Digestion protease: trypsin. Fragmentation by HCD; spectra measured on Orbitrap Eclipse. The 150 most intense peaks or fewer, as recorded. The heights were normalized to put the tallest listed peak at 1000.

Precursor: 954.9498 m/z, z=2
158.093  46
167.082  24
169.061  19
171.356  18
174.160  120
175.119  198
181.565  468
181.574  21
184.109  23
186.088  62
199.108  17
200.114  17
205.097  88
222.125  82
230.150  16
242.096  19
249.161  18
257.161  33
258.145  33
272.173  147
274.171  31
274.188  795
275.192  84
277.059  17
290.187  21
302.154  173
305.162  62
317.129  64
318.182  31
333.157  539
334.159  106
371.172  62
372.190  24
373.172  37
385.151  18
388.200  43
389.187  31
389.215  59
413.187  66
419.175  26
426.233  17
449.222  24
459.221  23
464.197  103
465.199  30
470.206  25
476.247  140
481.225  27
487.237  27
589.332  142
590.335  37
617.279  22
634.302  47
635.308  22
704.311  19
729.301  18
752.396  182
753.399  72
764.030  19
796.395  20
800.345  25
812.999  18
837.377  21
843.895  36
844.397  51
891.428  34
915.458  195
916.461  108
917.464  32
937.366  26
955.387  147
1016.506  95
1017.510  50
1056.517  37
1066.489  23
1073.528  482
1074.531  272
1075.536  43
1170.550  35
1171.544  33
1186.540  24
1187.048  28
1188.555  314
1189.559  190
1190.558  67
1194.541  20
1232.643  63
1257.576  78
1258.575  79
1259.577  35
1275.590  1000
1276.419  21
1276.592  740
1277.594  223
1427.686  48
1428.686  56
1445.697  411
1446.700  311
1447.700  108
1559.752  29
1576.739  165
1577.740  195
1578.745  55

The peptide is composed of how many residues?
Its length is 16 residues.

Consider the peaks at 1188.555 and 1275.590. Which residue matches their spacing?
A difference of 87.035 is observed; it matches serine (S), residue mass 87.032.

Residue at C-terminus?
R (arginine).

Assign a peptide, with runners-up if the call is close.
FGQMK(ac)SDGTYYLSDVR
Conf.: secure
Other possibilities: -

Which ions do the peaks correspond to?
158.09 -> y1-NH3; 175.12 -> y1; 186.09 -> internal GQ; 205.10 -> b2; 230.15 -> internal K(ac)S-CO; 257.16 -> y2-NH3; 258.15 -> internal K(ac)S; 274.19 -> y2; 275.19 -> y2 iso1; 302.15 -> internal MK(ac); 305.16 -> a3; 317.13 -> internal GQM; 333.16 -> b3; 334.16 -> b3 iso1; 372.19 -> y3-NH3; 373.17 -> internal K(ac)SD; 389.19 -> internal MK(ac)S; 389.22 -> y3; 459.22 -> y4-NH3; 464.20 -> b4; 465.20 -> b4 iso1; 476.25 -> y4; 487.24 -> internal GQMK(ac); 589.33 -> y5; 590.34 -> y5 iso1; 617.28 -> b5-NH3; 634.30 -> b5; 635.31 -> b5 iso1; 704.31 -> b6-NH3; 752.40 -> y6; 753.40 -> y6 iso1; 843.90 -> y14-H2O++; 844.40 -> y14-H2O++ iso1; 915.46 -> y7; 916.46 -> y7 iso1; 917.46 -> y7 iso2; 1016.51 -> y8; 1017.51 -> y8 iso1; 1073.53 -> y9; 1074.53 -> y9 iso1; 1075.54 -> y9 iso2; 1170.55 -> y10-H2O; 1171.54 -> y10-H2O iso1; 1188.56 -> y10; 1189.56 -> y10 iso1; 1190.56 -> y10 iso2; 1257.58 -> y11-H2O; 1258.58 -> y11-H2O iso1; 1259.58 -> y11-H2O iso2; 1275.59 -> y11; 1276.59 -> y11 iso1; 1277.59 -> y11 iso2; 1427.69 -> y12-H2O; 1428.69 -> y12-H2O iso1; 1445.70 -> y12; 1446.70 -> y12 iso1; 1447.70 -> y12 iso2; 1576.74 -> y13; 1577.74 -> y13 iso1; 1578.75 -> y13 iso2

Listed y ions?
y1, y2, y3, y4, y5, y6, y7, y8, y9, y10, y11, y12 and y13.

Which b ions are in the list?
b2, b3, b4 and b5.